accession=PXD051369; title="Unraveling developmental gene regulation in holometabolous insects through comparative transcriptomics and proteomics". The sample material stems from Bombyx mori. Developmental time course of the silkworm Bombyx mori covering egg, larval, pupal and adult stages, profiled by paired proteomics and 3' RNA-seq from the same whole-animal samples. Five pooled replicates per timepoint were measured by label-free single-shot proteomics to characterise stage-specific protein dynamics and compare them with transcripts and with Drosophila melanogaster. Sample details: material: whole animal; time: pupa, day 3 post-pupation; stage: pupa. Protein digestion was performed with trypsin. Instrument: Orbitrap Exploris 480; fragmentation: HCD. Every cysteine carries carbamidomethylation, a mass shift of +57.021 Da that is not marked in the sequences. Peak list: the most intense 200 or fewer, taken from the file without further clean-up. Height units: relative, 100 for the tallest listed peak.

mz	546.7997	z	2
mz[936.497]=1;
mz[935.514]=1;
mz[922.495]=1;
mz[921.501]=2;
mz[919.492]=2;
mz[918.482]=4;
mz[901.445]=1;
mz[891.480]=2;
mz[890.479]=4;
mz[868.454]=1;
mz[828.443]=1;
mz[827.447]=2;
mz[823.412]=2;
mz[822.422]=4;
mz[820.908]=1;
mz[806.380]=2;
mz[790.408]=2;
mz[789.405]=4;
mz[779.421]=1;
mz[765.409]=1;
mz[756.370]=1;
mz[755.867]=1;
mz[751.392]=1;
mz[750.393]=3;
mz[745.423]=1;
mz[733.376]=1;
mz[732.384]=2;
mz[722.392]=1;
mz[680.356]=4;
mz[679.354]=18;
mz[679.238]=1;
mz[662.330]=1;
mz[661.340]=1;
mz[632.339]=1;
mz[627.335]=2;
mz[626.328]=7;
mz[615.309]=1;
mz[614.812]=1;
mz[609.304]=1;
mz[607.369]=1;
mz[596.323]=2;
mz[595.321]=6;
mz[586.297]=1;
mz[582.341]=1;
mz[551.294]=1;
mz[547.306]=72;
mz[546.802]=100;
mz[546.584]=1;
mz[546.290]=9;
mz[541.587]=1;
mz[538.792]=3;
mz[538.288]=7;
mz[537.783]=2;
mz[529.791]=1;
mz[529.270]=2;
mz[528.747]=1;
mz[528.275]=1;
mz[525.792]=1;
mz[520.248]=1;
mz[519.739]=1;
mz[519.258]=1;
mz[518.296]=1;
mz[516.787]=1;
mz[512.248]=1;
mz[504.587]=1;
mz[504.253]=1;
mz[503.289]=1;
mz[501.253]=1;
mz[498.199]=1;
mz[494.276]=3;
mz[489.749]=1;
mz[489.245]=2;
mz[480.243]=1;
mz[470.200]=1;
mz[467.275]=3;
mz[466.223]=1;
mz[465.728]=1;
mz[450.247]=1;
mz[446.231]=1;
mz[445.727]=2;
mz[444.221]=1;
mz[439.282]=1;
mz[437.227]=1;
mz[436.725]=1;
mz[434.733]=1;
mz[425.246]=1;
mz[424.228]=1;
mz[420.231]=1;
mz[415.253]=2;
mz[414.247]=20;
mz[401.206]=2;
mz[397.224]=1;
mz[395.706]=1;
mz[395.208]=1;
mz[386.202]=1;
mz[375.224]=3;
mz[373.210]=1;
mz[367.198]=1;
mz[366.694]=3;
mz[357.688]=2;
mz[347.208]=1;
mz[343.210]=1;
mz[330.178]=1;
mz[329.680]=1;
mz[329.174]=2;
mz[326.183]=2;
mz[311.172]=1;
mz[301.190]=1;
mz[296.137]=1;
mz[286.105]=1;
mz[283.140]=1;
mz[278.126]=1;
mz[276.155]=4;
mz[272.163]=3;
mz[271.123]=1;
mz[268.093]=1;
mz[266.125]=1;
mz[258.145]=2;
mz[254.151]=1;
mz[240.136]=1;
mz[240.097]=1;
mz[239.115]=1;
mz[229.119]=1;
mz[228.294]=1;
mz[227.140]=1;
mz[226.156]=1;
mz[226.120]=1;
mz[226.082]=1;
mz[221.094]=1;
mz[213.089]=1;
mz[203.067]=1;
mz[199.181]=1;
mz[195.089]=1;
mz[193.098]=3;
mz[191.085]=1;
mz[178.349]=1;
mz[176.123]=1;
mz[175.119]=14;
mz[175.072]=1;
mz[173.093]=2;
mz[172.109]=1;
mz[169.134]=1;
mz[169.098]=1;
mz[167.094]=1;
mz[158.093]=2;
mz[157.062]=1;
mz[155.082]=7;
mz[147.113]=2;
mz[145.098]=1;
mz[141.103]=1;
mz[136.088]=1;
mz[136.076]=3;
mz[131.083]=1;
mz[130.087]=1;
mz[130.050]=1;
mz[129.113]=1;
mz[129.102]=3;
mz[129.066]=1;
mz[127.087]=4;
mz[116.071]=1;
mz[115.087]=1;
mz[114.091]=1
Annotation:
127.087 → a2
129.113 → immonium R
141.103 → int AP-CO
155.082 → b2
158.093 → y1-NH3
169.098 → int AP
175.119 → y1
176.123 → y1+i
213.089 → int PD
226.156 → a3
240.136 → int APA
254.151 → b3
311.172 → b4
326.183 → y3-NH3
343.210 → y3
366.694 → b8-H2O²⁺
367.198 → b8-H2O²⁺+i
397.224 → y4-NH3
414.247 → y4
415.253 → y4+i
420.231 → y8²⁺
424.228 → b9²⁺
439.282 → a5
450.247 → b5-NH3
467.275 → b5
512.248 → y5-NH3
529.270 → y5
538.288 → prec-NH3²⁺
538.792 → prec-NH3²⁺+i
546.802 → prec²⁺
547.306 → prec²⁺+i
609.304 → y6-NH3
626.328 → y6
627.335 → y6+i
661.340 → b7-H2O
662.330 → b7-NH3
679.354 → b7
680.356 → b7+i
722.392 → a8
732.384 → b8-H2O
750.393 → b8
751.392 → b8+i
765.409 → y7-NH3
822.422 → y8-NH3
918.482 → b10
919.492 → b10+i
921.501 → y9-NH3
Rank 1: GPVGRPDAPAR
Conf.: 99%
Chemical formula: C46H77N17O14; Mass error: +1.1 ppm; Explained intensity: 70%; Protein match: Ribosomal protein S10 (RpS10, Q5UAN4); Species: Bombyx mori; Precursor neutral mass: 1091.585 Da; Order not shown by the fragments: G1-P2
Further peaks fit a co-eluting peptide: DSTGHTFATR [z=2] - b2 203.067, y3 347.208, y4 494.276, b5 498.199, y5 595.321, y7 789.405